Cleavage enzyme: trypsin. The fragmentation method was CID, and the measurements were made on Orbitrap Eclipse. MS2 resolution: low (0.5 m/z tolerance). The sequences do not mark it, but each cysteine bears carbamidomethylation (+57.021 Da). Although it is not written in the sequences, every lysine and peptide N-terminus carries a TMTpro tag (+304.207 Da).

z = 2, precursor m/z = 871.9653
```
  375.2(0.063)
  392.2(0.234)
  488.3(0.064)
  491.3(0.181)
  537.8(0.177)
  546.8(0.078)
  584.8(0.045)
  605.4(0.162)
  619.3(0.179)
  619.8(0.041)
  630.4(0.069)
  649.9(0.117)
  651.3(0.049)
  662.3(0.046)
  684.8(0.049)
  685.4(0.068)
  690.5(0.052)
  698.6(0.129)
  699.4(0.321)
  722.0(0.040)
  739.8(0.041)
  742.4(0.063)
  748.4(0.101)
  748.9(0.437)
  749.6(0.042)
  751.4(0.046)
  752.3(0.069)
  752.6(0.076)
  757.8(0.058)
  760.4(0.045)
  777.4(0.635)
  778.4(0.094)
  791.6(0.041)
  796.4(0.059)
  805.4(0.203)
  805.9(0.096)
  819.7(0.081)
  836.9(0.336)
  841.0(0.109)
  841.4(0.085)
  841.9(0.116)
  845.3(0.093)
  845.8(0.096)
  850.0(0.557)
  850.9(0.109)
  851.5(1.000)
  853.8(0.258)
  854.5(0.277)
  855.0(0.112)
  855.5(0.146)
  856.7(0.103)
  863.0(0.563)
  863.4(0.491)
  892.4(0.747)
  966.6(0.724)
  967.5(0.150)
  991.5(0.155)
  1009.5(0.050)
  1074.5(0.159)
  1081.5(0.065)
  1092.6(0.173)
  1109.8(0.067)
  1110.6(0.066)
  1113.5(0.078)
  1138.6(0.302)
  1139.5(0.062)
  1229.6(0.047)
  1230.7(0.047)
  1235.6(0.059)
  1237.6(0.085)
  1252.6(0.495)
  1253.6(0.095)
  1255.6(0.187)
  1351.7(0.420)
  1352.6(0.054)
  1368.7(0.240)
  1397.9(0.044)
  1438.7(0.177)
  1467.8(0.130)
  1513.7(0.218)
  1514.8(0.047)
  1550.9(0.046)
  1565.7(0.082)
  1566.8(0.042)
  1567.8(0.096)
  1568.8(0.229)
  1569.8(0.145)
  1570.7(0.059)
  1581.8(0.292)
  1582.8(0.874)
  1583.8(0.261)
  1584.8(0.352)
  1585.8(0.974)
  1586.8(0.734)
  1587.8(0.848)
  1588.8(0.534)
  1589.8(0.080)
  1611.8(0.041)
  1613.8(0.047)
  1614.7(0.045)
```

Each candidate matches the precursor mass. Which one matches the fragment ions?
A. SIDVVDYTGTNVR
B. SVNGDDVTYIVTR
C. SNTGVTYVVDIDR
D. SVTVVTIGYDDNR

B, that is, SVNGDDVTYIVTR. Matched b and y ions stand at 4 for A, 22 for B, 5 for C and 5 for D.

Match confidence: confident
Assigned peaks: 375.2 = y3, 392.2 = b1, 488.3 = y4, 491.3 = b2, 605.4 = b3, 651.3 = y5, 662.3 = b4, 760.4 = b5-NH3, 777.4 = b5, 778.4 = b5 iso1, 851.5 = y7, 863.0 = p-H2O++, 892.4 = b6, 966.6 = y8, 967.5 = y8 iso1, 991.5 = b7, 1074.5 = b8-H2O, 1081.5 = y9, 1092.6 = b8, 1138.6 = y10, 1139.5 = y10 iso1, 1235.6 = y11-NH3, 1237.6 = b9-H2O, 1252.6 = y11, 1253.6 = y11 iso1, 1255.6 = b9, 1351.7 = y12, 1352.6 = y12 iso1, 1368.7 = b10, 1467.8 = b11, 1550.9 = b12-H2O, 1568.8 = b12, 1569.8 = b12 iso1